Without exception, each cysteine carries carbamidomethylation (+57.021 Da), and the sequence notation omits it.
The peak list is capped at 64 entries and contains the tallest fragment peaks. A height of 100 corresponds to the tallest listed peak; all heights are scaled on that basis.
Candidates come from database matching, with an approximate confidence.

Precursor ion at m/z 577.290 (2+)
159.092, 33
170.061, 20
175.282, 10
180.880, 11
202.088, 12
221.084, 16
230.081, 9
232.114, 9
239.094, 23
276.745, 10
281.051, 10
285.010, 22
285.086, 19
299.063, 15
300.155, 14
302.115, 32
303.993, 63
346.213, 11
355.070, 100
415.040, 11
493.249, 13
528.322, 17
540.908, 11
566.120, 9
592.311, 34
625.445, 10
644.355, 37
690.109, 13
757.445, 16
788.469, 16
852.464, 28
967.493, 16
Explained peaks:
346.21  y3
493.25  y4
592.31  y5
852.46  y7
967.49  y8
302.12  b2
788.47  y7-CH4SO
159.09  Imm-W
Leading candidate: WDFIVM[+15.9949]QAK [99%]
Calculated mass: 1152.5638 Da
Backbone bonds with an ion: 5 of 8
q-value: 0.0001

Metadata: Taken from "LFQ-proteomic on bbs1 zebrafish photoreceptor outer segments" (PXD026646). Sample from Danio rerio. Conditions of this sample: material: photoreceptor outer segments (retina); genotype: bbs1 knockout; time: adult, 5 months; extract: sucrose gradient enriched outer segments. Enzyme used for proteolysis: trypsin. Note that the data were acquired on Q Exactive HF with HCD fragmentation.